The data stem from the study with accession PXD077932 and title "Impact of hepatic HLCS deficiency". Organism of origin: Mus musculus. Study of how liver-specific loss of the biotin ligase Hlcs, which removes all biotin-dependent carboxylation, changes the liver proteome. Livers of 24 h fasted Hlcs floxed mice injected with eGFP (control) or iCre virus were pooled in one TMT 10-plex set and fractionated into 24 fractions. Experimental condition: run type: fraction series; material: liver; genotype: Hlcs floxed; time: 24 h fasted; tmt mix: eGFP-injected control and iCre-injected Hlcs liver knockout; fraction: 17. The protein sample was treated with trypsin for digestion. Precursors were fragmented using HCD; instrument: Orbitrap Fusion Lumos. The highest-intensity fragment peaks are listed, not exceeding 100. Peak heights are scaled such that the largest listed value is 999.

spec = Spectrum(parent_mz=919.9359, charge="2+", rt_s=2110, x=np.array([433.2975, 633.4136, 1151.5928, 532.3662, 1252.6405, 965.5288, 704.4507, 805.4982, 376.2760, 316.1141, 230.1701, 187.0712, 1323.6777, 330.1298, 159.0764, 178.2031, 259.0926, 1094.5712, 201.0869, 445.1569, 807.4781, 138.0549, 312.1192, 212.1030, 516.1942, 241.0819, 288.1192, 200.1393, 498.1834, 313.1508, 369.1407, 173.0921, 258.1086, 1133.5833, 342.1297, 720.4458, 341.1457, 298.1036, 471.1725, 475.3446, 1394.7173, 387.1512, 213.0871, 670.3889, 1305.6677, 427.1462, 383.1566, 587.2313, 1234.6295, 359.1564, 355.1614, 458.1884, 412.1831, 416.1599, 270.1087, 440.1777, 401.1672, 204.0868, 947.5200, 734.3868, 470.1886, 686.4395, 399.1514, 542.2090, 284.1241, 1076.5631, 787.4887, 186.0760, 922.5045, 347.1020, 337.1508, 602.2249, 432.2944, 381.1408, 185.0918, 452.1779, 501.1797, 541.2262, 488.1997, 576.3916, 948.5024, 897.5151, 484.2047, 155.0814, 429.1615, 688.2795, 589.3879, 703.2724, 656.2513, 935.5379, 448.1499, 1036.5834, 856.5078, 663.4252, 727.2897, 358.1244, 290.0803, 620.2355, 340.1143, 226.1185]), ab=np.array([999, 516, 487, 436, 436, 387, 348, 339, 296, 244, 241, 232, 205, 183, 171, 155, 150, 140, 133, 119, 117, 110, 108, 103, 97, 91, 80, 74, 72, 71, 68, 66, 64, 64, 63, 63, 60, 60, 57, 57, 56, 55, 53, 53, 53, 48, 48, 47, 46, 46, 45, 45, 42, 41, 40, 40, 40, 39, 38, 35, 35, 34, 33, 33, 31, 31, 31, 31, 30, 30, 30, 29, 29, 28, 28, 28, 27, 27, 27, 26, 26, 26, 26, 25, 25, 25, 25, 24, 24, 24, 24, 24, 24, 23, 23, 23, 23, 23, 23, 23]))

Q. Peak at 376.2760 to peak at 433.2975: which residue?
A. Gap 57.0215: glycine (G), residue mass 57.0215.

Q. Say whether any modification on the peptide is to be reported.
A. Yes, carbamidomethylation on C10 and a TMT 6/10/11-plex tag on K16.

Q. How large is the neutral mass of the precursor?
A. 1837.857 Da, i.e. (m/z − 1.00728) × 2.

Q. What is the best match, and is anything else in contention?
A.
1. DAEEAATGEC(cam)TATVGK(tmt) (confidence 99%)

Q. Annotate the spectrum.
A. 155.0814 -> AT-H2O internal, 159.0764 -> a2, 173.0921 -> AT internal, 187.0712 -> b2, 201.0869 -> AE internal, 230.1701 -> intact tag, 241.0819 -> EE-H2O internal, 259.0926 -> EE internal, 288.1192 -> a3, 290.0803 -> EC(cam) internal, 298.1036 -> b3-H2O, 312.1192 -> AEE-H2O internal, 316.1141 -> b3, 330.1298 -> AEE internal, 347.1020 -> GEC(cam) internal, 359.1564 -> ATGE internal, 376.2760 -> y1, 401.1672 -> AEEA internal, 427.1462 -> b4-H2O, 433.2975 -> y2, 445.1569 -> b4, 448.1499 -> TGEC(cam) internal, 488.1997 -> a5, 498.1834 -> b5-H2O, 516.1942 -> b5, 532.3662 -> y3, 587.2313 -> b6, 633.4136 -> y4, 686.4395 -> y5-H2O, 688.2795 -> b7, 704.4507 -> y5, 727.2897 -> b8-H2O, 787.4887 -> y6-H2O, 805.4982 -> y6, 947.5200 -> y7-H2O, 948.5024 -> y7-NH3, 965.5288 -> y7, 1076.5631 -> y8-H2O, 1094.5712 -> y8, 1133.5833 -> y9-H2O, 1151.5928 -> y9, 1234.6295 -> y10-H2O, 1252.6405 -> y10, 1305.6677 -> y11-H2O, 1323.6777 -> y11, 1394.7173 -> y12

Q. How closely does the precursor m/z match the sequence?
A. theoretical_mz=919.9356; error=+0.3 ppm.

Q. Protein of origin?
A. Kininogen-1 (Kng1, O08677), residues 98 to 113.